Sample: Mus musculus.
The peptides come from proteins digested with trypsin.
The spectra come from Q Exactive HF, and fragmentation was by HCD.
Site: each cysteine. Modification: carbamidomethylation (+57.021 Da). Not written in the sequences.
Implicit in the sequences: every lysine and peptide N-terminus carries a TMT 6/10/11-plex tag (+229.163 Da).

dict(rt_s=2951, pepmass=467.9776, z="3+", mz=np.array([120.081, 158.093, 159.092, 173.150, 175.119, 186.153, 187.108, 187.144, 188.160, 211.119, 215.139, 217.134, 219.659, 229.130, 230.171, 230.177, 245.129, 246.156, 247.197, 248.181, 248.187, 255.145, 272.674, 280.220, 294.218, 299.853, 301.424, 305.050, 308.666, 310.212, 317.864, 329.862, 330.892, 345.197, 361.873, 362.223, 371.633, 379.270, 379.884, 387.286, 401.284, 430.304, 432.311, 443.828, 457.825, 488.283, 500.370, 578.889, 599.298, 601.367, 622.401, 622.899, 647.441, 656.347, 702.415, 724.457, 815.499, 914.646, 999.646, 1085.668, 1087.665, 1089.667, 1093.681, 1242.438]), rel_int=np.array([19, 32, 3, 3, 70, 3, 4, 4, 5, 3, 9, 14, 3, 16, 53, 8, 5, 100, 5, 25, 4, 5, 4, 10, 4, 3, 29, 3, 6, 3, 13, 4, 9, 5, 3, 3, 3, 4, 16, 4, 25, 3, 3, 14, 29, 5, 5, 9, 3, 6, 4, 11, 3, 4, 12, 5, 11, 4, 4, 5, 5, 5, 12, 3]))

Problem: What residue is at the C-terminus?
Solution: Arginine (R).

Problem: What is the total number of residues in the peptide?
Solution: The peptide has 8 residues.

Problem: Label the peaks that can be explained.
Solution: 158.09 (y1-NH3), 175.12 (y1), 187.14 (int. LT-CO), 215.14 (int. LT), 229.13 (y2-NH3), 230.17 (whole tag), 246.16 (y2), 294.22 (b1 2+), 401.28 (b3 2+), 457.83 (b4 2+), 488.28 (y4), 578.89 (b6 2+), 601.37 (y5), 702.42 (y6), 815.50 (y7), 914.65 (b4)

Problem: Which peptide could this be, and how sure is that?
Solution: KLTLLEAR, probability 99%

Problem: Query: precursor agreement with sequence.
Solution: The calculated m/z equals 467.9780; accordingly, the error equals -0.8 ppm.

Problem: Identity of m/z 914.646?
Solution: That peak, m/z 914.646, is b4: the first 4 residues (KLTL), charge 1+.

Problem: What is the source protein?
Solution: Hyaluronan and proteoglycan link protein 3 (Hapln3, Q80WM5), residues 276 to 283.

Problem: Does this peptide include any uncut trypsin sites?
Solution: The enzyme failed to cut after K1, giving a count of 1.